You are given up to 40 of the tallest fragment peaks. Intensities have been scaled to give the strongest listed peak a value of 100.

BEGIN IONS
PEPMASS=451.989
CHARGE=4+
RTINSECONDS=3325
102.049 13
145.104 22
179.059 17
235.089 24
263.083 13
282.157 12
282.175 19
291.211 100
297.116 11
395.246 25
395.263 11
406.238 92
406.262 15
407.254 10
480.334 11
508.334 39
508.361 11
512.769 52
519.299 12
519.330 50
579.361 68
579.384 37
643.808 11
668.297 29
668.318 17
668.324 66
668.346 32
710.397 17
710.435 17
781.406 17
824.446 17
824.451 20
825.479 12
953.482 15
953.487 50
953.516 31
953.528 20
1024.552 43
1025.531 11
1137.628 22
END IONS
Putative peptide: (+144.10)-HLLAMNEAIC(+45.99)IDK(+144.10)
How sure: confident, 99%
Mods: an iTRAQ 4-plex tag on the N-terminus, methylthio (MMTS) blocking on C10 and an iTRAQ 4-plex tag on K13
Theoretical neutral mass: 1803.9289 Da
Matched intensity: 59%
Bonds covered: 11 of 12
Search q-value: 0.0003
Neutral mass: 1803.927 Da
Residues whose order the peaks leave open: H1-L2
Ion assignments:
m/z 291.211: y1
m/z 395.246: b2
m/z 406.238: y2
m/z 480.334: a3
m/z 508.334: b3
m/z 512.769: b8(2+)
m/z 519.330: y3
m/z 579.384: b4
m/z 643.808: b10(2+)
m/z 668.324: y4
m/z 710.397: b5
m/z 781.406: y5
m/z 824.451: b6
m/z 953.487: b7
m/z 1024.552: b8
m/z 1137.628: b9

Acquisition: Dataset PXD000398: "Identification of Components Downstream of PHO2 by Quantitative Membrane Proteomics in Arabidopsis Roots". The material is from Arabidopsis thaliana. The sample: material: root; fraction: SCX fraction 48. Cleaved with trypsin. Data were collected on TripleTOF 5600.